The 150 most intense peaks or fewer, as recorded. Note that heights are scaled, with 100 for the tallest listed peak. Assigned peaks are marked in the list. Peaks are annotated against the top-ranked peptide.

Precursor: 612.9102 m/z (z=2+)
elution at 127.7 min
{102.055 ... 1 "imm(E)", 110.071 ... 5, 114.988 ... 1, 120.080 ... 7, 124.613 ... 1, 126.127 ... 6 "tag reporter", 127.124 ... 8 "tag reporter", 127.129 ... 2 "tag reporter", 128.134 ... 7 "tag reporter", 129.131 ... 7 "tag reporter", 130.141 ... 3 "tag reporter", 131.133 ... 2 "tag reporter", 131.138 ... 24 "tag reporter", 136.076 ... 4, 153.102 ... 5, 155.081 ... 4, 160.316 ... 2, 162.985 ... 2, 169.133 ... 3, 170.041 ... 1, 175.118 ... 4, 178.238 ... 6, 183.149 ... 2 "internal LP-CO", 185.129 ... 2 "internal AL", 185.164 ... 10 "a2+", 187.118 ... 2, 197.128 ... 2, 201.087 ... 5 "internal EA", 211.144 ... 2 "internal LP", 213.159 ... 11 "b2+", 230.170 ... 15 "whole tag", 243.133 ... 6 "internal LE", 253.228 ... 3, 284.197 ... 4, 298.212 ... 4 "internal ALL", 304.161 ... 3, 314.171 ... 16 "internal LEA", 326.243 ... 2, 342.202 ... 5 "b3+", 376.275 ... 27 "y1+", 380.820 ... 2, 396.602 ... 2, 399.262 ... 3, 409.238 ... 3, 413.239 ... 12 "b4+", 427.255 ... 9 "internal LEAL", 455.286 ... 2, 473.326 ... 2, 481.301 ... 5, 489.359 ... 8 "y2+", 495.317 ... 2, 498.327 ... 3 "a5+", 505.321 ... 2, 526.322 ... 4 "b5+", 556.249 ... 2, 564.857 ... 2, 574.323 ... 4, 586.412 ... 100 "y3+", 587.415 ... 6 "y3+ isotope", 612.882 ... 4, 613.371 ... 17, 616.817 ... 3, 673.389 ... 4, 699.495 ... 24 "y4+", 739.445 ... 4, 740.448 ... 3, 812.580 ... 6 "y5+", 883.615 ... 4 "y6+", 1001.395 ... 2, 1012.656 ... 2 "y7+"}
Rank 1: VLEALLPLK[+229.1629], 99%
Formula: C56[13C]4H106N11[15N]O14 | Calculated monoisotopic mass: 1223.8056 Da | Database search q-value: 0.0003 | Stretches of unproven order: V1-L2

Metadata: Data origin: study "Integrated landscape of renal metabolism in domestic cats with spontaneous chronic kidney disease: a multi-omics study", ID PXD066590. Organism of origin: Felis catus. The sample: material: kidney medulla. Peptides were produced with trypsin as the protease. Acquisition instrument: Orbitrap Fusion Lumos.